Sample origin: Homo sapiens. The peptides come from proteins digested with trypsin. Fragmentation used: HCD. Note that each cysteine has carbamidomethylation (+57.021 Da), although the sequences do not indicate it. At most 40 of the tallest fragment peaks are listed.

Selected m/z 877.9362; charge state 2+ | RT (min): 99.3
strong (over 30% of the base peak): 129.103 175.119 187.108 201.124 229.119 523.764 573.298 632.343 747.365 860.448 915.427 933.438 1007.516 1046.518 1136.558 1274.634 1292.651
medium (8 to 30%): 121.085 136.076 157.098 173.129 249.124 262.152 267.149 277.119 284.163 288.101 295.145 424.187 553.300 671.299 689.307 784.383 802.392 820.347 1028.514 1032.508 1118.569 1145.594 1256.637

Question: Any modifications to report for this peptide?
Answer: No reportable modification.

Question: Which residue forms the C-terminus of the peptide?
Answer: P, proline.

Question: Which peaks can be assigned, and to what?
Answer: y2 +AP (187.11), b2 +IS (201.12), b8 (689.31), b9 +L (802.39), b10 +M (933.44), b11 +L (1046.52), b12 +V (1145.59), b13 +E (1274.63), b8-H2O (671.30), b9-H2O (784.38), b10-H2O (915.43), b11-H2O (1028.51), b13-H2O (1256.64), a2 (173.13), internal EFF (424.19)

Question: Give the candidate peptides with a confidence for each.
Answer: ISDTGSAGLMLVEFFAP (confidence 99%)

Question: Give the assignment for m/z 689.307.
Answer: The ion b8 accounts for m/z 689.307: the first 8 residues (ISDTGSAG), charge 1+.

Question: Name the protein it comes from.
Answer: Protein disulfide-isomerase A3 (PDIA3, P30101), residues 39 to 55.